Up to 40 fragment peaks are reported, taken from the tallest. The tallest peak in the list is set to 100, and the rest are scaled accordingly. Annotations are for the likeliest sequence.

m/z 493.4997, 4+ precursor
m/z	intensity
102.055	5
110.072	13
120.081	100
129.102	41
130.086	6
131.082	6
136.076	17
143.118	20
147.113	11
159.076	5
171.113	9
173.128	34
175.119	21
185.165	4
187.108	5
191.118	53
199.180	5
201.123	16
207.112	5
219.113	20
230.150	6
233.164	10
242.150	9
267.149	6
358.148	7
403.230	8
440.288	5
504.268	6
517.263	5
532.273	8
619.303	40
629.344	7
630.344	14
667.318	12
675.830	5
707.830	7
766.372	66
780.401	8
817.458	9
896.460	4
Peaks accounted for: 175.119 y1+, 896.460 y8+, 517.263 y9++, 707.830 y12++, 201.123 b2+, 675.830 y12-CH4SO++, 173.128 a2+, 102.055 imm(E), 110.072 imm(H), 120.081 imm(F)
Hits:
  SLVSAVSFM[Oxidation]HEEAGVVHR	very likely, 90%
Modified residues: oxidation on M9; Molecular formula: C85H135N25O27S; Precursor mass error: +0.9 ppm; Backbone bonds with an ion: 5 of 17; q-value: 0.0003; Neutral mass: 1969.970 Da; Residues whose order the peaks leave open: S1-L2, V3-V6, S7-M9, E11-H17

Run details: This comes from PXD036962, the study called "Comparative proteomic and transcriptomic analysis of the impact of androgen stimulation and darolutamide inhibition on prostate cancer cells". The sample material stems from Homo sapiens. The sample: strain: VCaP; material: prostate cancer cell line. Proteins were cut into peptides with trypsin. Fragmentation: HCD; instrument: Q Exactive Plus.